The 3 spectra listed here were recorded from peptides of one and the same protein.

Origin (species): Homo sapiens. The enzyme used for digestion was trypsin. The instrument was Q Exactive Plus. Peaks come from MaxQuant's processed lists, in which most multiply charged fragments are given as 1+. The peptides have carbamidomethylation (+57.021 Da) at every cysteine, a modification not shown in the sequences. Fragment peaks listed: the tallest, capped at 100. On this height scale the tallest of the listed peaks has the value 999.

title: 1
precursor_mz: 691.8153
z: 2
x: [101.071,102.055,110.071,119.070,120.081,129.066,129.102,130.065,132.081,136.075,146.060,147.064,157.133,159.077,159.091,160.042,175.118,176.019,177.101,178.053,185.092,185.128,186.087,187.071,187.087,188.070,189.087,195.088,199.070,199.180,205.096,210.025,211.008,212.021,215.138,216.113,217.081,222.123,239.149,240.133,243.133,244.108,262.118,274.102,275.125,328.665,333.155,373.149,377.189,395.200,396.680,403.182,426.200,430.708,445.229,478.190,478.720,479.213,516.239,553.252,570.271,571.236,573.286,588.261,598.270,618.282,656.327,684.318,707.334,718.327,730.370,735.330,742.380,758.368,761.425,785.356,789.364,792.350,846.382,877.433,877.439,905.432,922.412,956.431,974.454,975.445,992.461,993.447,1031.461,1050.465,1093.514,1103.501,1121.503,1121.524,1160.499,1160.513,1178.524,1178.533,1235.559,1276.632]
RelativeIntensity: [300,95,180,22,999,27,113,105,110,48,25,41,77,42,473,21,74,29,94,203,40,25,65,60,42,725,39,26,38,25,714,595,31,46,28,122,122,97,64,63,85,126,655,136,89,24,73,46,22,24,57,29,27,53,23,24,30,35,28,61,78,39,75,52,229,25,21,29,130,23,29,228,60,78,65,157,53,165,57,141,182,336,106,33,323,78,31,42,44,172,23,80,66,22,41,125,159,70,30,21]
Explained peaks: 262.118 -> y2 +GW | 478.190 -> y4 +SE | 785.356 -> y7 +HGL | 922.412 -> y8 +H | 993.447 -> y9 +A | 1050.465 -> y10 +G | 1235.559 -> y12 +GQ | 618.282 -> y12^2+ | 205.096 -> b2 +FG | 333.155 -> b3 +Q | 598.270 -> b6 +GAH | 735.330 -> b7 +H | 792.350 -> b8 +G | 396.680 -> b8^2+ | 905.432 -> b9 +L | 992.461 -> b10 +S | 1121.503 -> b11 +E | 1178.533 -> b12 +G | 244.108 -> y2-H2O | 187.087 -> b2-H2O | 373.149 -> b4-NH3 | 974.454 -> b10-H2O | 975.445 -> b10-NH3 | 1103.501 -> b11-H2O | 1160.513 -> b12-H2O | 177.101 -> a2 | 707.334 -> a7 | 877.439 -> a9 | 1093.514 -> a11 | 129.066 -> internal-GA | 159.077 -> internal-EG-CO | 186.087 -> internal-GQ | 187.071 -> internal-EG | 189.087 -> internal-SE-CO | 195.088 -> internal-HG | 199.070 -> internal-SE-H2O | 217.081 -> internal-SE | 274.102 -> internal-SEG | 275.125 -> internal-HH | 395.200 -> internal-HGLS | 403.182 -> internal-GAHH | 445.229 -> internal-HHGL | 101.071 -> imm. Q | 102.055 -> imm. E | 110.071 -> imm. H | 120.081 -> imm. F | 159.091 -> imm. W
Match: FGQGAHHGLSEGW - 99%

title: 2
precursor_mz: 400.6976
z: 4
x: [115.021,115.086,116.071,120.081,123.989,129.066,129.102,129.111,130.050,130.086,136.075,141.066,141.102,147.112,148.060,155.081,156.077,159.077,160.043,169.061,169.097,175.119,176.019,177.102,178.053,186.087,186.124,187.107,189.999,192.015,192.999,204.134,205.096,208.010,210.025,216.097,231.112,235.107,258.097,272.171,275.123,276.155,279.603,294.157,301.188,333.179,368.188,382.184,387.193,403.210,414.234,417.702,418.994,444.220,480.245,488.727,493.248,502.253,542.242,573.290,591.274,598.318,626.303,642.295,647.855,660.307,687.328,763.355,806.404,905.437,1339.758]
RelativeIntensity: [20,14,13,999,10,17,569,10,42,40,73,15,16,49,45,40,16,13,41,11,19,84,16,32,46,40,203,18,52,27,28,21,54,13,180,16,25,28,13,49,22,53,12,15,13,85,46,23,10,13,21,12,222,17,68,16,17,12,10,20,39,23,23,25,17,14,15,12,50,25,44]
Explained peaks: 148.060 -> y1 +E | 276.155 -> y2 +K | 333.179 -> y3 +G | 480.245 -> y4 +F | 205.096 -> b2 +FG | 626.303 -> b6 | 763.355 -> b7 +H | 382.184 -> b7^2+ | 417.702 -> b8^2+ +A | 905.437 -> b9 +A | 130.050 -> y1-H2O | 591.274 -> y5-NH3 | 444.220 -> b9-H2O^2+ | 177.102 -> a2 | 294.157 -> internal-GVH | 120.081 -> imm. F
Match: FGQGVHHAASQFGKE - 99%

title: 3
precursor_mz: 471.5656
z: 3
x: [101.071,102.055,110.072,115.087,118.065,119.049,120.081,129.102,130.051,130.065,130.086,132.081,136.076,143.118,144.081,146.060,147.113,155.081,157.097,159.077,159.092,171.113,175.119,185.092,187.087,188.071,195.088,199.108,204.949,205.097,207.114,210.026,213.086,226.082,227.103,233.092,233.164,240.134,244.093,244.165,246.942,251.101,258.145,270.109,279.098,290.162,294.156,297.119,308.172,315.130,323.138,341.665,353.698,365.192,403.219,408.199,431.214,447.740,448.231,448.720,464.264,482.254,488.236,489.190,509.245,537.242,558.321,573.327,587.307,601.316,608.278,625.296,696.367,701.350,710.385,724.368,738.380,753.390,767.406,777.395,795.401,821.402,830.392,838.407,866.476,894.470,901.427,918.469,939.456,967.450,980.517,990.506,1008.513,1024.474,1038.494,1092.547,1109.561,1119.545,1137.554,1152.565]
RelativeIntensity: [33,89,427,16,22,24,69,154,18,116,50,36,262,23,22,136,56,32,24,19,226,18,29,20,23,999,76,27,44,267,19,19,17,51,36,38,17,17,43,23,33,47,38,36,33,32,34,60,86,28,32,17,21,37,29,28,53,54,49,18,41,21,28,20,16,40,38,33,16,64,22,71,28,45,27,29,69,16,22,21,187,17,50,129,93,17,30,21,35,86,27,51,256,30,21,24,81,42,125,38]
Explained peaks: 205.097 -> y1 +W | 171.113 -> b2 +LG | 308.172 -> b3 +H | 365.192 -> b4 +G | 464.264 -> b5 +V | 601.316 -> b6 +H | 738.380 -> b7 +H | 795.401 -> b8 +G | 894.470 -> b9 +V | 447.740 -> b9^2+ | 1008.513 -> b10 +N | 1137.554 -> b11 +E | 187.087 -> y1-H2O | 290.162 -> b3-H2O | 777.395 -> b8-H2O | 990.506 -> b10-H2O | 1119.545 -> b11-H2O | 143.118 -> a2 | 573.327 -> a6 | 710.385 -> a7 | 767.406 -> a8 | 866.476 -> a9 | 980.517 -> a10 | 1109.561 -> a11 | 294.156 -> internal-HGV | 297.119 -> internal-NEA-H2O | 315.130 -> internal-NEA | 408.199 -> internal-HGVN | 431.214 -> internal-HGVH | 102.055 -> imm. E | 110.072 -> imm. H | 159.092 -> imm. W
Match: LGHGVHHGVNEAW - 99%

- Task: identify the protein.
  Suprabasin (SBSN, Q6UWP8).

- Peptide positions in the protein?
  FGQGAHHGLSEGW (206-218), FGQGVHHAASQFGKE (350-364), LGHGVHHGVNEAW (368-380).

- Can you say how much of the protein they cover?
  Coverage 7% (41/590 residues).